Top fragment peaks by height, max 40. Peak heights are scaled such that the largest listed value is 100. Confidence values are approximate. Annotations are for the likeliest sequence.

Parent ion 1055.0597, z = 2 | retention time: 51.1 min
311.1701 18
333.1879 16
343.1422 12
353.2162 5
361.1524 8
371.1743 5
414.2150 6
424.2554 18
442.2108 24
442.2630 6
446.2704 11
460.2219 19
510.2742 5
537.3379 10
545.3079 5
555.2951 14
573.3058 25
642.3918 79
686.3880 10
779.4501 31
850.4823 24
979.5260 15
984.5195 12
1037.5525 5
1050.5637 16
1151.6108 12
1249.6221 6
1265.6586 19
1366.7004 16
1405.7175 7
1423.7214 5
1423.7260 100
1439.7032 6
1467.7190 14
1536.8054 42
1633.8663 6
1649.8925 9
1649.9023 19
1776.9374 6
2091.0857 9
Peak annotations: 333.1879 -> y3, 446.2704 -> y4, 642.3918 -> y6, 779.4501 -> y7, 850.4823 -> y8, 979.5260 -> y9, 1050.5637 -> y10, 1151.6108 -> y11, 1265.6586 -> y12, 1366.7004 -> y13, 1423.7260 -> y14, 1536.8054 -> y15, 1649.8925 -> y16, 361.1524 -> b4, 460.2219 -> b5, 573.3058 -> b6, 686.3880 -> b7, 1467.7190 -> b15, 1776.9374 -> b18, 1405.7175 -> y14-H2O, 343.1422 -> b4-H2O, 442.2108 -> b5-H2O, 555.2951 -> b6-H2O, 545.3079 -> a6
Interpretation: AAMSVLIGTNTAEAHPVIASR 99%
Monoisotopic mass: 2108.1048 Da; Mass error: +0.0 ppm; Explained intensity: 79%; Protein: Putative formate dehydrogenase SAV2309 (SAV2309, Q931G2); Residues: 417-437; Taxon: Staphylococcus aureus; Neutral mass: 2108.105 Da; Order not fixed by the main ion series: A1-S4, P16-V17, A19-R21

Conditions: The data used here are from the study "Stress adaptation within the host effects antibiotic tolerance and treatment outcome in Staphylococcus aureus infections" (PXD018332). Taxonomy: Staphylococcus aureus. The study asks how host-mediated stress (acidic pH, neutrophils, murine abscesses) and antibiotic treatment promote antibiotic-tolerant persisters in Staphylococcus aureus. Proteomics of insoluble protein fractions was used to link protein aggregation with dormancy and regrowth. Sample conditions: extract: insoluble protein fraction, trypsin digest. The proteins had been digested by trypsin. The measurements were made on Q Exactive.